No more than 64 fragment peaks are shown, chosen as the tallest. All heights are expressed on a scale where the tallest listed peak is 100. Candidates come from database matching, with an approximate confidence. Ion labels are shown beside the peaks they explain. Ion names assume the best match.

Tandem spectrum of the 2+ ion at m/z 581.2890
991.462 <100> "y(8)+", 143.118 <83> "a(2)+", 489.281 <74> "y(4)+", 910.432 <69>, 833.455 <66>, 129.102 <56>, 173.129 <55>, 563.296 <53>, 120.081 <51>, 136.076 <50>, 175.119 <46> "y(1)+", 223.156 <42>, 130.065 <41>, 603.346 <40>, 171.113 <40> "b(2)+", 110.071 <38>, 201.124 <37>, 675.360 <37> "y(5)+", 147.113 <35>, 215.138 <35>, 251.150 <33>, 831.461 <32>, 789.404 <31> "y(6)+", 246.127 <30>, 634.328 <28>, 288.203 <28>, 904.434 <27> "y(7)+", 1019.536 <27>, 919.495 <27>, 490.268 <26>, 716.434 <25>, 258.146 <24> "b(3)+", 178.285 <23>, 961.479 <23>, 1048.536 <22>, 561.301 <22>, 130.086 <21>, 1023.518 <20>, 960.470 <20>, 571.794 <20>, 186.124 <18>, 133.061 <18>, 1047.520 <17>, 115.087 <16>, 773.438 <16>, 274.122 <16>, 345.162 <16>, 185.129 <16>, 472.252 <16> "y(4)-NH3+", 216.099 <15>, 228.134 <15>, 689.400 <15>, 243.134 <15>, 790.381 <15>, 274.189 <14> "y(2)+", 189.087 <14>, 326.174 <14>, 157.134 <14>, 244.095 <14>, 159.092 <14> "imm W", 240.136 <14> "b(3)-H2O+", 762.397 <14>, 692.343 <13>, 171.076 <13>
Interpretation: GLSDNWSQVR, 99%
Modified residues: none
Precursor error: +5.2 ppm
Matched intensity: 27%
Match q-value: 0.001
Residues whose order the peaks leave open: G1-L2, S7-Q8

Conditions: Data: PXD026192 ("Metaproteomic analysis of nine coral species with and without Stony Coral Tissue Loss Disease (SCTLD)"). Coral skeleton with tissue was lysed in 5% SDS by brushing and tip sonication, then reduced (DTT), alkylated (CAA) and trypsin-digested on micro S-traps; label-free bottom-up LC-MS/MS on an Orbitrap Fusion Lumos. Sample details: organism: Diploria labyrinthiformis; material: coral nubbin (tissue with skeleton). The digest was prepared with trypsin. The instrument was Orbitrap Fusion Lumos.